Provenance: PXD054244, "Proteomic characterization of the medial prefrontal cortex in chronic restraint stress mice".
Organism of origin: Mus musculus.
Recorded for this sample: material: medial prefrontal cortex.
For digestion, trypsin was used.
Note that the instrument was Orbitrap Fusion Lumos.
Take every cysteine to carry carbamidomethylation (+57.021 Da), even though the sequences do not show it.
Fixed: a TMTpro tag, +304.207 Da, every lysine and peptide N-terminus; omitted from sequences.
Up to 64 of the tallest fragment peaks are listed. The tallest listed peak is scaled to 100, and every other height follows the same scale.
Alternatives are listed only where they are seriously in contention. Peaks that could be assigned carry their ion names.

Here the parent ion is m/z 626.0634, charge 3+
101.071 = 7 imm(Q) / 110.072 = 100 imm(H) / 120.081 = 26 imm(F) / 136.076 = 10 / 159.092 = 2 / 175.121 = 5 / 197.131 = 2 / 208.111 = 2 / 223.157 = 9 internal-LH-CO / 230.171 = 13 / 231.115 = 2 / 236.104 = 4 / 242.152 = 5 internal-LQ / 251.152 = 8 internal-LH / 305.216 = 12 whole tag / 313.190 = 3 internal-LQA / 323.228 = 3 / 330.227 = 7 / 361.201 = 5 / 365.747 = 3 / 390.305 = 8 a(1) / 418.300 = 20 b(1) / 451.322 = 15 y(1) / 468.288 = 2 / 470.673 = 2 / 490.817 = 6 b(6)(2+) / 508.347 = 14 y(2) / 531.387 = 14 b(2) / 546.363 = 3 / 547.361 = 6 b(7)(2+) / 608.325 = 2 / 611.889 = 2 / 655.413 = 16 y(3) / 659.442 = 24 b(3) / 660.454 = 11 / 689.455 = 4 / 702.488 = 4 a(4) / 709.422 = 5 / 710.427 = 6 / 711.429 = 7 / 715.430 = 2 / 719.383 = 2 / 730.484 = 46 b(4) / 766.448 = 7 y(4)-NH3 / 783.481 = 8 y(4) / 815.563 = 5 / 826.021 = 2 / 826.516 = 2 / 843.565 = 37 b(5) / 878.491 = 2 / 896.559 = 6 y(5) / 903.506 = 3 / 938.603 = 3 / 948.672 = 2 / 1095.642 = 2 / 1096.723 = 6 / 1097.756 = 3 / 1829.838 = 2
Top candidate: ILQALHLQFGK
Confidence in the match: confident
Modifications: only the fixed ones
Molecular formula: C76[13C]14H148N18[15N]4O20
Theoretical neutral mass: 1875.1591 Da
Intensity explained: 74%
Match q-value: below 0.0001
Protein's organism: Mus musculus
Order not fixed by the main ion series: none